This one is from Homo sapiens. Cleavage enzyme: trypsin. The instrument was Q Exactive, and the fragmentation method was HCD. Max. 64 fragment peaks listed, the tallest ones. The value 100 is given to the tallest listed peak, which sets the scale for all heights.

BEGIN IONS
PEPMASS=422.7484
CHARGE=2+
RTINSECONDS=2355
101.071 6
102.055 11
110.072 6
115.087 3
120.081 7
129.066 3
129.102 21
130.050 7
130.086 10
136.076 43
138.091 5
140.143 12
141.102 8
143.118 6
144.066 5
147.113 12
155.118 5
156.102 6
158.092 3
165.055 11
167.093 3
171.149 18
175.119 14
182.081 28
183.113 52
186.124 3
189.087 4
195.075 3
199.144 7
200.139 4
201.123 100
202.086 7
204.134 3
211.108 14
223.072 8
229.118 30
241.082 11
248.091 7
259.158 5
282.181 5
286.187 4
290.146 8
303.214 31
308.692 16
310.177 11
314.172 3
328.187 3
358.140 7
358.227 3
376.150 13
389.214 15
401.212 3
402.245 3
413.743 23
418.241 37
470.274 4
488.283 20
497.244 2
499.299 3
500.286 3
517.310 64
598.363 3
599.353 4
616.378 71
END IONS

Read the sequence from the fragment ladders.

The neutral mass is 843.482 Da for the 2+ precursor at m/z 422.7484.

y series, read from the C-terminus, starting from water plus a proton (19.018):
y1 147.113: +128.095 = K
y2 303.214: +156.101 = R
y3 418.241: +115.027 = D
y4 517.310: +99.069 = V
y5 616.378: +99.068 = V
Going from the last y ion to the whole peptide (MH+): 228.11 = tentatively D + L/I, or E + V, or M + P, order unknown

The b-ion series, read from the N-terminus, with a start of 1.007 (one proton):
b2 229.118: +228.111 = tentatively D + L/I, or E + V, or M + P, order unknown
b3 328.187: +99.069 = V

From these steps alone: {228.111}VVDRK.

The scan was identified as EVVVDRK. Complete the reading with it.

Gap 228.111 -> EV (228.111)
The peptide's calculated mass is 843.481 Da.

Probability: 0.99
Peak identities:
mz,ion
102.055,a1
129.102,y1-H2O
130.086,y1-NH3
147.113,y1
171.149,int(VV-CO)
199.144,int(VV)
201.123,a2
211.108,b2-H2O
229.118,b2
259.158,y4++
286.187,y2-NH3
303.214,y2
308.692,y5++
310.177,b3-H2O
314.172,int(VVD)
328.187,b3
358.227,y6++
401.212,y3-NH3
413.743,precursor-H2O++
418.241,y3
470.274,int(VVDR)
499.299,y4-H2O
500.286,y4-NH3
517.310,y4
598.363,y5-H2O
599.353,y5-NH3
616.378,y5